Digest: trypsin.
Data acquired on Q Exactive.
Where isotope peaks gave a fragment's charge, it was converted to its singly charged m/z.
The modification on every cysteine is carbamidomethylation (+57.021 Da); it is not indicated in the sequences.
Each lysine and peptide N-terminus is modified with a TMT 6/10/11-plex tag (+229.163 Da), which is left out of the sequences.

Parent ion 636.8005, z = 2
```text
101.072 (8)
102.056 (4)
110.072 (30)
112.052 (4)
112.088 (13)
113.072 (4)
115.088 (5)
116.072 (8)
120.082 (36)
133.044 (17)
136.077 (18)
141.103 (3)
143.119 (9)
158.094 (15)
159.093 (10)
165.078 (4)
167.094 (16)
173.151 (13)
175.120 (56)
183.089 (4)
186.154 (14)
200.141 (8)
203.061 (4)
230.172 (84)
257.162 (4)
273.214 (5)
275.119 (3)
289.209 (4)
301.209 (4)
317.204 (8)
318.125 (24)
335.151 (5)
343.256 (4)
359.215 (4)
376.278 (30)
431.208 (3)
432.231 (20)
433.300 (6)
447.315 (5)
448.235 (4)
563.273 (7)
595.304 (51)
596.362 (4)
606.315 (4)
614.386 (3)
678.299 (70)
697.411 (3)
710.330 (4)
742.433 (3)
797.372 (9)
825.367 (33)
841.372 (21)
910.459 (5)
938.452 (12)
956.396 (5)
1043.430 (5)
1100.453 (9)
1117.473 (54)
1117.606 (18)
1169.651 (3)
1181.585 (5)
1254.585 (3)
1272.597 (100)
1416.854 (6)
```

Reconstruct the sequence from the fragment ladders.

From precursor m/z 636.8005 and charge 2+, the neutral mass comes to 1271.586 Da.

y ladder, starting at 19.018 for water plus a proton, read from the C-terminus:
y1 175.120: +156.102 = R
y2 335.151: +160.031 = C(+57.02)
y3 448.235: +113.084 = L/I
y4 595.304: +147.069 = F
y5 710.330: +115.026 = D
y6 841.372: +131.042 = M
y7 956.396: +115.024 = D
The gap from the last y ion to the whole peptide (MH+) is 316.20, which corresponds to S with the terminal +229.16

Starting from a proton (1.007), the b series reads from the N-terminus:
b1 317.204: +316.197 = S with the terminal +229.16
b2 432.231: +115.027 = D
b3 563.273: +131.042 = M
b4 678.299: +115.026 = D
b5 825.367: +147.068 = F
b6 938.452: +113.085 = L/I
Delta (MH+ - H2O - last b): 316.13 = a gap (could be C(+57.02) + R, in either order)

The matching peptide is SDMDFLCR; 1271.584 Da is its calculated mass. Note that the steps do not separate L from I.

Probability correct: 0.99
Interpreted peaks:
imm(R-NH3)	112.088
imm(F)	120.082
imm(C(cam))	133.044
y(1)-NH3	158.094
y(1)	175.120
cleaved tag	230.172
a(1)	289.209
b(1)	317.204
y(2)-NH3	318.125
y(2)	335.151
y(3)-NH3	431.208
b(2)	432.231
y(3)	448.235
b(3)	563.273
y(4)	595.304
b(4)	678.299
y(5)	710.330
a(5)	797.372
b(5)	825.367
y(6)	841.372
a(6)	910.459
b(6)	938.452
y(7)	956.396
precursor	1272.597